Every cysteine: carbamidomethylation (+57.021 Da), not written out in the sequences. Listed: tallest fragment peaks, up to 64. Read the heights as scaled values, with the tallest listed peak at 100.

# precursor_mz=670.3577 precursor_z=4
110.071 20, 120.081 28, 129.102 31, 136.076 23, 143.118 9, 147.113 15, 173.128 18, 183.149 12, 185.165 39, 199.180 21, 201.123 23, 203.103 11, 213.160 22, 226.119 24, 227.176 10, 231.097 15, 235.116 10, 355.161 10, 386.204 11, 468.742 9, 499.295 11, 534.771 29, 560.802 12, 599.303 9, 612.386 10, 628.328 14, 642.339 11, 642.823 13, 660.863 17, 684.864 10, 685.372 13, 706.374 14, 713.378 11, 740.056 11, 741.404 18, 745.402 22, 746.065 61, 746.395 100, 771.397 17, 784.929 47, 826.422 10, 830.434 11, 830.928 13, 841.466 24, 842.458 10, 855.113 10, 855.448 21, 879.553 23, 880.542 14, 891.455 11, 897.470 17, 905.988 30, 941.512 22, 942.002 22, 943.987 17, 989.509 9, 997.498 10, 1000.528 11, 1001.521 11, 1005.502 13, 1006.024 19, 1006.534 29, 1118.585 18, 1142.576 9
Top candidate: IVTEPQEAELSIILHDKCNEVLK - 99%
PTMs: only the fixed ones | Formula: C117H196N30O39S | Calculated mass: 2677.3997 Da | Mass error: +0.8 ppm | Cleavages seen: 13 of 22 | Measured neutral mass: 2677.402 Da | Order not shown by the fragments: I1-V2, T3-E4, P5-Q6, D16-L22
Marked peaks: 746.40 = y(19)+++ 13C, 746.07 = y(19)+++, 784.93 = y(13)++, 185.17 = a(2), 129.10 = y(1)-H2O, 905.99 = y(15)++, 1006.53 = y(17)++ 13C, 841.47 = y(14)++, 213.16 = b(2), 941.51 = y(16)++, 110.07 = H immonium, 1006.02 = y(17)++, 1118.59 = y(19)++, 741.40 = y(12)++, 897.47 = y(15)-NH3++, 147.11 = y(1), 628.33 = y(10)++, 685.37 = y(11)++ 13C, 1005.50 = y(8), 684.86 = y(11)++, 355.16 = int(EPQ), 997.50 = b(9), 1142.58 = y(9)

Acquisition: The sample: run type: standard. Fragmentation: HCD. Origin: chemical peptide synthesis.